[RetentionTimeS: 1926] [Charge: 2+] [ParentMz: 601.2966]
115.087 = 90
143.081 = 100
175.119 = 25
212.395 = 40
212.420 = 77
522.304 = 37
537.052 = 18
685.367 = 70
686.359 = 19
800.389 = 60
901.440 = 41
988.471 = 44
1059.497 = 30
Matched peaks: a2 (115.087), b2 (143.081), y1 (175.119), y3 (522.304), y4 (685.367), y5 (800.389), y6 (901.440), y7 (988.471), y8 (1059.497)
Possible identities:
#1 AAASTDYYK[+56.0262]R (prob. 90%)
Mass error: +1.0 ppm; Bonds covered: 7 of 9; Species: Mus musculus; Neutral mass: 1200.579 Da; Order taken from the database: Y8-K9

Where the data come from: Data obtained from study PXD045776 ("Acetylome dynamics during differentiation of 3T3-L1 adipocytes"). Source organism: Mus musculus. The sample: strain: 3T3-L1; material: differentiating adipocyte cells; extract: acetyl-lysine peptide immunoaffinity enrichment. Protein cleavage by trypsin. Data were collected on Q Exactive HF.